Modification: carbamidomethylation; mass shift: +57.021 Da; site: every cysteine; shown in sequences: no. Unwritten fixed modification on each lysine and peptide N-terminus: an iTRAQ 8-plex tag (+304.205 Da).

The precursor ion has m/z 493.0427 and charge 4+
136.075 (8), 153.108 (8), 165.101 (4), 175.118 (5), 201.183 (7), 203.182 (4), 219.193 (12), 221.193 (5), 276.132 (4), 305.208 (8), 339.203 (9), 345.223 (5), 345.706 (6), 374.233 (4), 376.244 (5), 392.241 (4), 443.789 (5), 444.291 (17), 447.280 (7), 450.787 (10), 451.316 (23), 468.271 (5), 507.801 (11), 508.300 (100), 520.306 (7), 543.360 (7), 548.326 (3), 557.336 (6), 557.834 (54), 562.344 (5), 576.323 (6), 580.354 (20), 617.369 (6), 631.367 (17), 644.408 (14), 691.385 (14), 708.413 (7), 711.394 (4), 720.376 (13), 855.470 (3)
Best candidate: YKDVFQEK - 99%
Mods: only the fixed ones
Chemical formula: C70[13C]21H145N20[15N]3O24
Precursor error: -1.6 ppm
Matched intensity: 61%
Backbone bonds with an ion: 7 of 7
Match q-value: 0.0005
Protein's organism: Phaeodactylum tricornutum
Measured neutral mass: 1968.142 Da
Annotation: imm(Y) 136.075 | int(FQ) 276.132 | cleaved tag 305.208 | y3-H2O²⁺ 345.706 | b2²⁺ 450.787 | y1 451.316 | b1 468.271 | b3²⁺ 508.300 | int(KD) 548.326 | b4²⁺ 557.834 | y2-H2O 562.344 | y2 580.354 | b5²⁺ 631.367 | y3-NH3 691.385 | y3 708.413

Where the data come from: Organism of origin: Phaeodactylum tricornutum. Experimental condition: material: cells. Digestion enzyme: trypsin. Measurements were performed with LTQ Orbitrap Velos as the instrument.